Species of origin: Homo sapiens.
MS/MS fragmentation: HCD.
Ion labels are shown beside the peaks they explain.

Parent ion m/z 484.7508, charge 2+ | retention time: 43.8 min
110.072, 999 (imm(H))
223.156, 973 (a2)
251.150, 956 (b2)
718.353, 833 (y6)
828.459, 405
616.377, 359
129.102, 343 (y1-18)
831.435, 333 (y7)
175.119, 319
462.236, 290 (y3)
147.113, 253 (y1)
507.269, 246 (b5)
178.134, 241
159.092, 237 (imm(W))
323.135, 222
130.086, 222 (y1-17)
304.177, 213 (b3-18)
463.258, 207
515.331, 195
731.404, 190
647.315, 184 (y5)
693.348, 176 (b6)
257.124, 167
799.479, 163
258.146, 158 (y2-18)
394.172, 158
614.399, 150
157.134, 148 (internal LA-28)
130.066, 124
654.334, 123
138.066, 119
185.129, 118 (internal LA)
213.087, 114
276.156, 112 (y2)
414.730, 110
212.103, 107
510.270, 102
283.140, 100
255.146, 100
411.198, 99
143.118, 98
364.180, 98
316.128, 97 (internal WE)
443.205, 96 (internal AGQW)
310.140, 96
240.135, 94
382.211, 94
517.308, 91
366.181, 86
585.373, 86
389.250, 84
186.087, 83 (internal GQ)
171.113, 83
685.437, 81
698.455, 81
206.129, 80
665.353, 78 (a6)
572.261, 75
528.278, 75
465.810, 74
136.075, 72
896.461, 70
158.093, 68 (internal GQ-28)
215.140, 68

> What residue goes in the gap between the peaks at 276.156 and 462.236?
The gap comes to 186.080. The residue that fits is tryptophan (W), residue mass 186.079.

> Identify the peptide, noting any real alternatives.
HLAGQWEK, 0.99
Probably mixed in: QAGTAVPPDVQTLR (3+, m/z 484.93): y1 175.119, b3 257.124, y3 389.250, y4 517.308, b6 528.278, y5 616.377, y6 731.404, y7 828.459